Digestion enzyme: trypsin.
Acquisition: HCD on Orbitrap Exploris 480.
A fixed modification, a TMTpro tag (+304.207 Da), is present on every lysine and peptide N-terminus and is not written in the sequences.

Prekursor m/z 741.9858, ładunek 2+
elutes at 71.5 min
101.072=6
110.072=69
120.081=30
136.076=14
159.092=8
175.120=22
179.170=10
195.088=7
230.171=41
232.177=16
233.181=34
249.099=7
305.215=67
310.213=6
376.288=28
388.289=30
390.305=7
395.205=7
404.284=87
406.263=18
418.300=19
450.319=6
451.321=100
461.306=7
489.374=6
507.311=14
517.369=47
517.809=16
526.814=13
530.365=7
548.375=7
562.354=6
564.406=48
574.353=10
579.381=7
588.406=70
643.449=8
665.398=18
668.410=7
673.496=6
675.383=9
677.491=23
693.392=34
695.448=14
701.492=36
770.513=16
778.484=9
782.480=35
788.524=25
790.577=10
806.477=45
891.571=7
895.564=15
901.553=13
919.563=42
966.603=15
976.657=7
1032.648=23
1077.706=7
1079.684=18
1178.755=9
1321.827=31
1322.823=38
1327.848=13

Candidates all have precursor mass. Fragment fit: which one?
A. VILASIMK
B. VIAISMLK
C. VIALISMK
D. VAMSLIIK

B, VIAISMLK.

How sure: high
Assigned peaks: 451.321 is y1; 404.284 is b1; 588.406 is b3; 305.215 is cleaved tag; 564.406 is y2; 517.369 is b2; 919.563 is b6; 701.492 is b4; 782.480 is y4; 376.288 is a1; 788.524 is b5; 1032.648 is b7; 1079.684 is y7; 770.513 is b5-H2O; 966.603 is y6; 895.564 is y5; 695.448 is y3; 901.553 is b6-H2O; 891.571 is a6; 673.496 is a4; 489.374 is a2
Further peaks fit a co-eluting peptide: TTWLLLK, charge 2, m/z 741.98; its peaks: 507.311 is b2; 677.491 is y3; 693.392 is b3; 790.577 is y4; 806.477 is b4; 976.657 is y5; 1077.706 is y6